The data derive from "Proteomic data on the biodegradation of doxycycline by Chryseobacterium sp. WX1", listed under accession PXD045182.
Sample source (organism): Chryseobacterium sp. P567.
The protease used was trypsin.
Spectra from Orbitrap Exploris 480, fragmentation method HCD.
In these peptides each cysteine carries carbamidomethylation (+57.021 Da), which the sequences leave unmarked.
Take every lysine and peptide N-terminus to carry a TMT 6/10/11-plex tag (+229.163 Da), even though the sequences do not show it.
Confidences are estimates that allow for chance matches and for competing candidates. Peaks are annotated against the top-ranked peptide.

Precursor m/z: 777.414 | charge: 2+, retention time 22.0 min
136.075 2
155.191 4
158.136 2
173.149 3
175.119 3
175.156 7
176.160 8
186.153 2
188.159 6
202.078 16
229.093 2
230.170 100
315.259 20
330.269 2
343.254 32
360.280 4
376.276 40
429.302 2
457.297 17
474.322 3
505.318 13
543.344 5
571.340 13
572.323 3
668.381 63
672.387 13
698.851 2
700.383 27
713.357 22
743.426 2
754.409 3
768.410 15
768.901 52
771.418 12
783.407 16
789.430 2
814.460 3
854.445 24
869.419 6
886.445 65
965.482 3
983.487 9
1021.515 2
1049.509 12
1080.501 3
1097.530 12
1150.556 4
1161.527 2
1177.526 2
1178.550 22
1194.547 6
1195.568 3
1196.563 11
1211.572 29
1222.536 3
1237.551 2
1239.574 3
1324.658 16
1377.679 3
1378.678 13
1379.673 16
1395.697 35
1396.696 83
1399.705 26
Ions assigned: 376.276 [y1]; 505.318 [y2]; 668.381 [y3]; 783.407 [y4]; 854.445 [y5]; 983.487 [y6]; 1097.530 [y7]; 1211.572 [y8]; 343.254 [b1]; 457.297 [b2]; 571.340 [b3]; 700.383 [b4]; 771.418 [b5]; 886.445 [b6]; 1049.509 [b7]; 1178.550 [b8]; 965.482 [y6-H2O]; 1080.501 [y7-NH3]; 1194.547 [y8-NH3]; 869.419 [b6-NH3]; 1161.527 [b8-NH3]; 315.259 [a1]; 429.302 [a2]; 543.344 [a3]; 672.387 [a4]; 743.426 [a5]; 1021.515 [a7]; 1150.556 [a8]; 768.410 [prec-H2O 2+]; 768.901 [prec-NH3 2+]; 229.093 [NN internal]; 136.075 [imm(Y)]; 230.170 [tag ion]
Suggested sequence: LNNEADYEK 0.99
Mods: only the fixed ones | Monoisotopic mass: 1552.8139 Da | Intensity explained: 68% | Backbone bonds with an ion: 8 of 8 | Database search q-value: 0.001 | Precursor neutral mass: 1552.813 Da | Order taken from the database: none